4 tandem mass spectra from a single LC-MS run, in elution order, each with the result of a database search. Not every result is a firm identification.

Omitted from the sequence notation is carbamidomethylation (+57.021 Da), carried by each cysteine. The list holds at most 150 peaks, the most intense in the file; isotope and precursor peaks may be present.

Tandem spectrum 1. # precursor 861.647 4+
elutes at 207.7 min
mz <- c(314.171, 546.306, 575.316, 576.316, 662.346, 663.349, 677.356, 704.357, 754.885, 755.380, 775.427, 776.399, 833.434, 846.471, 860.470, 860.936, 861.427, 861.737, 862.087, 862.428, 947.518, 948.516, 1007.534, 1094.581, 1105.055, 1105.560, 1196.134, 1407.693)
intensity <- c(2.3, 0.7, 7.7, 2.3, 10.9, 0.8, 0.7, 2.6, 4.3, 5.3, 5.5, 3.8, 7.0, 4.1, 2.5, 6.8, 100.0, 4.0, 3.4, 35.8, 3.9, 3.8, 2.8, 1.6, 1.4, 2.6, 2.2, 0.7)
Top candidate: ELALQSAN(deam)GSNSDDDRASMQQEFTALSGELTR with an M+1 precursor, tentative; else ELALQSANGSN(deam)SDDDRASMQQEFTALSGELTR with an M+1 precursor, doubtful
Marked peaks for the leading candidate: 575.316 y5 | 662.346 y6 | 775.427 y7 | 846.471 y8 | 947.518 y9 | 1094.581 y10 | 314.171 b3 | 576.316 y5 M+1 | 663.349 y6 M+1 | 948.516 y9 M+1

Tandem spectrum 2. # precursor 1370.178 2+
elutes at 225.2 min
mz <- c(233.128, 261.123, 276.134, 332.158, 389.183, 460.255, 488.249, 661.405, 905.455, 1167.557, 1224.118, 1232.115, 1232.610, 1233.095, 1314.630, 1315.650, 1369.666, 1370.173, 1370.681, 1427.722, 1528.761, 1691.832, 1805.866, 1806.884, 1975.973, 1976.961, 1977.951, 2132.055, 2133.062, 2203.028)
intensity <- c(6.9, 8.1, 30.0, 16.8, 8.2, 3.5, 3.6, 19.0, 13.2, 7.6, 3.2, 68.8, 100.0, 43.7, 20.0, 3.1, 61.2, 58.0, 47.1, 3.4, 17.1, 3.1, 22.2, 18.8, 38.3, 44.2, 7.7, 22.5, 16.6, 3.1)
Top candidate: FQPYAGVGINYTLFFDEDLSSARK with an M+1 precursor, fairly confident
Marked peaks: 661.405 y6 | 905.455 y8 | 1167.557 y10 | 1314.630 y11 | 1427.722 y12 | 1528.761 y13 | 1691.832 y14 | 1805.866 y15 | 1975.973 y17 | 2132.055 y19 | 1232.115 y22²⁺ | 276.134 b2 | 1369.666 p²⁺ | 233.128 internal-PY-CO | 261.123 internal-PY | 332.158 internal-PYA | 389.183 internal-QPY | 488.249 internal-PYAGV | 1232.610 y22²⁺ M+1 | 1370.173 p²⁺ M+1 | 1370.681 p²⁺ M+2 | 1806.884 y15 M+1 | 1976.961 y17 M+1 | 1977.951 y17 M+2 | 2133.062 y19 M+1

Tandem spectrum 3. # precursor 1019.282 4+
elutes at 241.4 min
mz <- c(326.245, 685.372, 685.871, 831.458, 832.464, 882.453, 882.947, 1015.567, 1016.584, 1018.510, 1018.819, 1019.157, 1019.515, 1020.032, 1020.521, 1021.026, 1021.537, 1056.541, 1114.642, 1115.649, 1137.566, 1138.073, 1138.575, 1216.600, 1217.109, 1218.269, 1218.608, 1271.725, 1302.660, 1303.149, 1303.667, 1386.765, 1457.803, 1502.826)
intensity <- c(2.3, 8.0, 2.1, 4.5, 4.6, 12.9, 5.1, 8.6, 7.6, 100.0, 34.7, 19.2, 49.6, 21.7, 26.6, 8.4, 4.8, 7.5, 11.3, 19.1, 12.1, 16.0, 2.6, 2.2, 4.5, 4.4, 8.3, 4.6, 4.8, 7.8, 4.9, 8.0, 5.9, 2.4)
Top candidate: TGVSLSTLGPGATNLVTASAYAYLGGM(ox)PMMMITGQKPIKK with an M+2 precursor, tentative
Marked peaks: 1502.826 y13 | 882.453 y16²⁺ | 1137.566 y20²⁺ | 1216.600 y22²⁺ | 1302.660 y24²⁺ | 882.947 y16²⁺ M+1 | 1138.073 y20²⁺ M+1 | 1138.575 y20²⁺ M+2 | 1217.109 y22²⁺ M+1

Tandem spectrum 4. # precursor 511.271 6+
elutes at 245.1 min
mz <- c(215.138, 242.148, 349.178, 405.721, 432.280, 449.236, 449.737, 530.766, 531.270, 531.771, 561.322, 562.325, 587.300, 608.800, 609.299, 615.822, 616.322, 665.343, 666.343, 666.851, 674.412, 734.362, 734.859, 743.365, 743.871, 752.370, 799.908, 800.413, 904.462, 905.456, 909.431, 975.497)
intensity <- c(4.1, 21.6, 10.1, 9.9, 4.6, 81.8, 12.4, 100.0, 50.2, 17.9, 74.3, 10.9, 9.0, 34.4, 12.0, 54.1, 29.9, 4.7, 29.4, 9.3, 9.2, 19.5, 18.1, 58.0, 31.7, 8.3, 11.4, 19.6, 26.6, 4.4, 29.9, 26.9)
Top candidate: IISHEEIEHQISSILTGLYSLGGHRDR with an M+2 precursor, fairly confident
Marked peaks: 349.178 y6²⁺ | 405.721 y7²⁺ | 449.236 y8²⁺ | 530.766 y9²⁺ | 615.822 y11²⁺ | 666.343 y12²⁺ | 608.800 b10²⁺ | 665.343 b11²⁺ | 752.370 b13²⁺ | 743.365 b13-H2O²⁺ | 799.908 b14-H2O²⁺ | 215.138 internal-LT | 242.148 internal-QI | 449.737 y8²⁺ M+1 | 531.270 y9²⁺ M+1 | 531.771 y9²⁺ M+2 | 609.299 b10²⁺ M+1 | 616.322 y11²⁺ M+1 | 666.851 y12²⁺ M+1 | 743.871 b13-H2O²⁺ M+1 | 800.413 b14-H2O²⁺ M+1

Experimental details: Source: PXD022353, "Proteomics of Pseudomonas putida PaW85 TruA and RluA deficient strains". The sample is from Pseudomonas putida KT2440. Recorded for this sample: strain: PaW85 (KT2440 isogenic); material: whole cells; genotype: rluA deletion; medium: M9 glucose + casamino acids; time: mid-log phase. The protease used was trypsin. Measurements were performed with LTQ Orbitrap XL as the instrument.